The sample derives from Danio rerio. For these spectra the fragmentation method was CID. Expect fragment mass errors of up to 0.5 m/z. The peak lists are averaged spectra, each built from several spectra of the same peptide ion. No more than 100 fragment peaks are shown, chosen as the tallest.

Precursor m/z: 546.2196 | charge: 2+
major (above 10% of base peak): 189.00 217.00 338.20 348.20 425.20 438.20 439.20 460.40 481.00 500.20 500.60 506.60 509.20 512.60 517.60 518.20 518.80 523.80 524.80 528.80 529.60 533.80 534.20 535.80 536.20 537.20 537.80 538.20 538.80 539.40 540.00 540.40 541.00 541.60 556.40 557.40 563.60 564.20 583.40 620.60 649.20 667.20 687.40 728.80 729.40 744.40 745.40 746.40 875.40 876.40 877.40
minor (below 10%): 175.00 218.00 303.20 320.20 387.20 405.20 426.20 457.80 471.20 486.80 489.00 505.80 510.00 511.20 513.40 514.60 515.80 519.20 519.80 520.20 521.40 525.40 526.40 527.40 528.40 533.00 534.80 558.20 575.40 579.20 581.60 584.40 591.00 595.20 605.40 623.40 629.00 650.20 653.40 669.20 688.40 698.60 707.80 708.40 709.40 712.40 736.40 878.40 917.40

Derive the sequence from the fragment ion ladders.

The 2+ precursor at m/z 546.2196 corresponds to a neutral mass of 1090.425 Da.

y series, C-terminal end first, starting from the mass of water plus a proton (19.018):
y1 175.00: +155.98 = R
y2 338.20: +163.20 = Y
y3 425.20: +87.00 = S
y4 556.40: +131.20 = M
y5 687.40: +131.00 = M
y6 744.40: +57.00 = G
y7 875.40: +131.00 = M
MH+ minus the last y ion: 216.03 = possibly C + L/I, or D + T, or E + S

The b ladder begins at 1.007 (a proton) and is read from the N-terminus:
b2 217.00: +215.99 = possibly C + L/I, or D + T, or E + S
b3 348.20: +131.20 = M
b4 405.20: +57.00 = G
b5 536.20: +131.00 = M
b6 667.20: +131.00 = M
b8 917.40: +250.20 = possibly C + F, or C + M(+15.99), or H + L/I, or S + Y
What is left from the last b ion to MH+ less water: 156.02 = R

So far the sequence reads (215.99 Da)MGMMSYR, with masses in place of the unread parts.

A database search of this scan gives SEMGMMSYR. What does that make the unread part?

The gap of 215.99 is SE, calculated 216.075.
Peptide mass: 1090.425 Da (calculated).

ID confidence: very high
Peak annotations:
175.00	y1
217.00	b2
338.20	y2
348.20	b3
387.20	b4-H2O
405.20	b4
425.20	y3
426.20	y3 isotope
438.20	y7 2+
518.20	b5-H2O
536.20	b5
537.20	parent-H2O 2+
556.40	y4
557.40	y4 isotope
649.20	b6-H2O
650.20	b6-H2O isotope
667.20	b6
687.40	y5
688.40	y5 isotope
736.40	b7-H2O
744.40	y6
745.40	y6 isotope
875.40	y7
876.40	y7 isotope
917.40	b8